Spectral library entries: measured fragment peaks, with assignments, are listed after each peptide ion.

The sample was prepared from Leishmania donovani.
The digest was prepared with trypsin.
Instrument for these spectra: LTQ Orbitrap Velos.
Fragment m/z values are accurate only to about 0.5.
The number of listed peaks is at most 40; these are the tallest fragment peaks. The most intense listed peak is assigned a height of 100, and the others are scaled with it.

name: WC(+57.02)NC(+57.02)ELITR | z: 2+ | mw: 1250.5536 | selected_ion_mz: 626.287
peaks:
1105.52 | 9
1076.51 | 10
1069.32 | 16
1066.52 | 15
1048.50 | 21
905.41 | 100 y7
888.52 | 15
880.46 | 10
877.43 | 18
868.41 | 10
852.37 | 21
846.35 | 19 b6-NH3
829.34 | 13
791.39 | 35 y6
780.30 | 11
738.37 | 12
724.37 | 14
642.29 | 11
631.38 | 28 y5
600.66 | 17
597.34 | 16
593.34 | 11
591.25 | 11
580.21 | 21
554.37 | 15
551.54 | 17
547.38 | 16
516.41 | 13
502.39 | 22 y4
495.25 | 10
487.91 | 13
427.24 | 11
389.30 | 46 y3
352.84 | 13
347.09 | 22 b2
340.03 | 11
319.11 | 13 a2
302.16 | 13
276.12 | 49 y2
269.05 | 14
Confidence: 99%

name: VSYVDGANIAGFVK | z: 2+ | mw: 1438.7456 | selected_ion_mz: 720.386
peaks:
1293.66 | 14 b13
1275.65 | 8 b13-H2O
1194.55 | 14 b12
1178.67 | 9
1090.56 | 44 y11
1083.68 | 21
995.60 | 10
991.56 | 100 y10
990.51 | 9 b10
973.48 | 11 b10-NH3 or y10-H2O
919.49 | 7 b9
902.45 | 10 b9-NH3
896.41 | 15
876.43 | 78 y9
862.44 | 11
819.53 | 18 y8
802.59 | 8 y8-NH3
748.45 | 44 y7
692.37 | 11 b7
674.35 | 11 b7-H2O
662.33 | 8
659.48 | 8
646.94 | 9
634.40 | 17 y6
591.19 | 7
564.35 | 12 b5
541.64 | 10
521.34 | 37 y5
450.23 | 39 y4
449.29 | 11 b4
447.14 | 8
444.30 | 10
421.10 | 16
403.14 | 8
393.22 | 12 y3
375.15 | 9 y7^2 or y3-H2O
350.19 | 12 b3
332.08 | 14 b3-H2O
328.17 | 7
235.13 | 14
Confidence: 99%

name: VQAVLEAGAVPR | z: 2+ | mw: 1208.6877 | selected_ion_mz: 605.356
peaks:
1010.49 | 16
982.55 | 76 y10
938.46 | 65 b10
930.54 | 41
914.56 | 14
911.53 | 37 y9
839.51 | 36 b9
820.47 | 14
812.42 | 100 y8
808.40 | 16
711.28 | 46 b7
709.30 | 37
699.38 | 67 y7
640.26 | 19 b6
577.40 | 14
574.16 | 12
570.23 | 76 y6
534.25 | 17
511.31 | 39 b5
499.32 | 63 y5
442.27 | 31 y4
413.24 | 14
398.20 | 16 b4
393.25 | 45
385.12 | 13
371.18 | 52 y3
370.28 | 14 a4
364.16 | 13
360.14 | 50
355.18 | 12
315.24 | 35
299.11 | 44 b3
284.15 | 15
272.08 | 63 y2
246.04 | 24
228.08 | 51 b2
219.12 | 24
213.14 | 35
211.04 | 16 b2-NH3
185.05 | 13
Confidence: 99%

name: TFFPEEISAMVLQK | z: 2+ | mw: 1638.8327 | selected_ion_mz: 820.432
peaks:
1391.72 | 27 y12
1365.66 | 13 b12
1244.63 | 100 y11
1243.67 | 16
1214.68 | 8
1211.58 | 8
1161.61 | 8
1081.80 | 18
1064.42 | 13
1036.52 | 11
1028.63 | 9
1023.49 | 27
1018.50 | 14 y9
969.51 | 31
968.52 | 7
953.52 | 17
951.47 | 9 b8
889.57 | 12 y8
869.55 | 8
864.42 | 13 b7
846.36 | 8 b7-H2O
788.92 | 7
779.65 | 8
776.41 | 28 y7
751.40 | 9 b6
740.27 | 9
696.49 | 9 y12^2
689.41 | 11 y6
670.40 | 6
635.36 | 7
622.96 | 20 y11^2
618.35 | 6 y5
539.36 | 11
503.26 | 8
487.31 | 15 y4
480.32 | 8
426.21 | 7
388.34 | 10 y3
351.11 | 17
282.17 | 8
Confidence: 99%

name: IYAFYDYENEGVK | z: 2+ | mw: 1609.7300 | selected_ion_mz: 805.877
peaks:
1573.53 | 7
1464.52 | 8 b12
1365.68 | 9 b11
1334.52 | 75 y11
1263.49 | 44 y10
1256.71 | 5
1214.72 | 6
1153.36 | 9
1116.39 | 100 y9
1088.43 | 7
1083.31 | 7
1070.50 | 5
1047.52 | 6 b8-H2O
986.44 | 9
953.41 | 63 y8
909.39 | 6
838.36 | 27 y7
829.42 | 12
773.35 | 11 b6
733.24 | 8
709.70 | 8
702.37 | 7
692.11 | 10
685.31 | 6
675.35 | 11 y6
658.28 | 21 b5
630.45 | 8
627.22 | 7
546.21 | 23 y5
545.23 | 12
515.04 | 11
511.21 | 10
432.19 | 6 y4
388.08 | 8
382.20 | 5
348.04 | 20 b3
301.10 | 5
277.07 | 28 b2
267.12 | 7
249.04 | 11 a2
Confidence: 99%

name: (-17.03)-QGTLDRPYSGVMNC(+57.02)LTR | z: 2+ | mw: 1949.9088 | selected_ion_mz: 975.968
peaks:
1776.75 | 4 b16
1675.79 | 4 b15
1673.97 | 5
1564.42 | 3
1402.69 | 5 b13
1355.99 | 4
1353.72 | 13
1299.55 | 7
1297.65 | 19 y11
1282.73 | 100
1280.62 | 4 y11-NH3
1200.52 | 4 y10
1158.41 | 4
1157.59 | 5 b11
1140.54 | 4 b11-NH3
1138.68 | 3
1136.59 | 4
1105.66 | 3
1072.61 | 23
1037.44 | 4 y9
1019.44 | 4 y9-H2O
1015.51 | 8
1001.44 | 5 b9
950.50 | 7 y8
934.45 | 7
914.33 | 3 b8
879.39 | 5
877.39 | 4
875.53 | 5 y7-H2O
846.50 | 4
762.43 | 5
727.45 | 6 y12^2
719.36 | 4
692.32 | 3
667.17 | 12
654.32 | 4 b6
622.33 | 6
589.31 | 4
551.29 | 3
406.14 | 5
Confidence: 99%